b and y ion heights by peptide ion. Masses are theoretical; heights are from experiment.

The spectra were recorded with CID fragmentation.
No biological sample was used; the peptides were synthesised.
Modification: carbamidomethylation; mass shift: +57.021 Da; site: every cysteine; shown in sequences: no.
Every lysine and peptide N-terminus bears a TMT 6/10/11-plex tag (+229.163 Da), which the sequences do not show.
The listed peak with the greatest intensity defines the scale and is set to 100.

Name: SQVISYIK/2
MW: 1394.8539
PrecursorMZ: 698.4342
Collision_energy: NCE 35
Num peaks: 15
317.202 17 b1
376.276 66 y1
426.773 7 y5^2
445.261 54 b2
489.360 44 y2
544.329 78 b3
652.423 44 y3
657.413 71 b4
739.455 100 y4
744.445 39 b5
852.539 80 y5
907.509 27 b6
951.608 37 y6
1020.593 32 b7
1079.666 17 y7

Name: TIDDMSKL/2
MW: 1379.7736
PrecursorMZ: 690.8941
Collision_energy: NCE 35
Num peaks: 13
331.218 14 b1
444.302 13 b2
489.360 8 y2
559.329 100 b3
576.392 16 y3
625.347 66 b7^2
674.356 97 b4
707.432 92 y4
805.396 11 b5
822.459 87 y5
892.428 5 b6
937.486 26 y6
1050.570 22 y7

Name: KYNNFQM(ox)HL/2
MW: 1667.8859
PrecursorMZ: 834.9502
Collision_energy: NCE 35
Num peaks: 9
587.428 10 b1
627.356 30 b6^2
700.873 40 b7^2
750.491 20 b2
769.403 100 b8^2
805.366 20 y6
1125.646 10 b5
1253.704 20 b6
1400.740 10 b7

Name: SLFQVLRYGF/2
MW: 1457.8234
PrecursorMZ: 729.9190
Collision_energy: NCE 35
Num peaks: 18
317.202 23 b1
377.716 3 y6^2
386.171 5 y3
430.286 32 b2
537.337 82 b7^2
542.272 22 y4
577.355 42 b3
618.869 18 b8^2
647.379 48 b9^2
655.356 47 y5
705.413 87 b4
754.425 27 y6
804.482 100 b5
882.483 40 y7
917.566 50 b6
1029.552 70 y8
1073.667 3 b7
1142.636 42 y9

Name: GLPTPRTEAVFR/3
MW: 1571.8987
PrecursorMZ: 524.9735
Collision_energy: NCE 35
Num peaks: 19
175.119 15 y1
287.192 9 b1
322.187 6 y2
400.276 42 b2
421.256 6 y3
426.269 24 b6^2
476.793 3 b7^2
488.272 18 y8^2
492.293 30 y4
497.328 3 b3
541.314 33 b8^2
576.832 30 b9^2
587.322 18 y10^2
598.376 30 b4
621.336 9 y5
626.367 88 b10^2
643.864 3 y11^2
699.901 100 b11^2
722.383 24 y6

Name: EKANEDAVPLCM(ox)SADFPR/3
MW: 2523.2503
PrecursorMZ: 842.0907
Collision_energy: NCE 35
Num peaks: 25
419.240 21 y3
420.189 5 y7^2
451.279 4 b4^2
500.205 2 y8^2
515.800 7 b5^2
534.267 2 y4
573.314 91 b6^2
605.304 20 y5
608.832 71 b7^2
654.807 2 y11^2
658.367 100 b8^2
692.336 5 y6
706.893 4 b9^2
763.435 5 b10^2
787.508 2 b3
999.402 7 y8
1053.516 25 b15^2
1112.486 4 y9
1127.050 5 b16^2
1145.620 38 b6
1209.539 55 y10
1216.657 7 b7
1308.608 2 y11
1315.726 39 b8
1379.645 7 y12